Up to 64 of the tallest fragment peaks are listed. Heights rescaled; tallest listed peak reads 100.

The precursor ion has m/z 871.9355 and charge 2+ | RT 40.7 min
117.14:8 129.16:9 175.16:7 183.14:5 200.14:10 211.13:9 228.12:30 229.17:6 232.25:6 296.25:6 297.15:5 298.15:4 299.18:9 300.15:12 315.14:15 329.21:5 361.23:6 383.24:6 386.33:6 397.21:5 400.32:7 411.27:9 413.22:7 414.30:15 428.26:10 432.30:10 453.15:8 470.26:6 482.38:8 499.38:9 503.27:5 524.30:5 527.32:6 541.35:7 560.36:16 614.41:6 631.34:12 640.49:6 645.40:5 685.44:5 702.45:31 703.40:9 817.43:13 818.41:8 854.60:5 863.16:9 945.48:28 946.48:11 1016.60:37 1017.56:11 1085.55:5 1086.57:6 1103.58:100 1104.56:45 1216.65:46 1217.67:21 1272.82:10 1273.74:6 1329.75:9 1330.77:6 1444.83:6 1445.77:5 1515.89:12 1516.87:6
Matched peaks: 175.16 y(1), 361.23 y(2), 432.30 y(3), 503.27 y(4), 560.36 y(5), 631.34 y(6), 702.45 y(7), 817.43 y(8), 945.48 y(9), 1016.60 y(10), 1103.58 y(11), 1216.65 y(12), 1329.75 y(13), 1444.83 y(14), 1515.89 y(15), 228.12 b(2), 299.18 b(3), 414.30 b(4), 527.32 b(5), 640.49 b(6), 614.41 y(6)-17, 685.44 y(7)-17, 1085.55 y(11)-18, 1086.57 y(11)-17, 211.13 b(2)-17, 397.21 b(4)-17, 200.14 a(2), 386.33 a(4), 499.38 a(5), 863.16 precursor-18^2, 703.40 y(7) M+1, 818.41 y(8) M+1, 946.48 y(9) M+1, 1017.56 y(10) M+1, 1104.56 y(11) M+1, 1217.67 y(12) M+1, 1330.77 y(13) M+1, 1445.77 y(14) M+1, 1516.87 y(15) M+1
Possible sequences: {"VQADLLSAQDAAGAAE[Carbamidomethyl]R": "75%"}

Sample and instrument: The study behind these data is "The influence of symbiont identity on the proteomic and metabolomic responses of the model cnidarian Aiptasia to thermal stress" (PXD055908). Organism(s): Exaiptasia diaphana. The sample: material: host tissue fraction (symbionts removed). Proteins were digested with trypsin. Acquisition details: instrument Orbitrap Fusion Lumos, fragmentation HCD. Fragment tolerance: 0.5 m/z.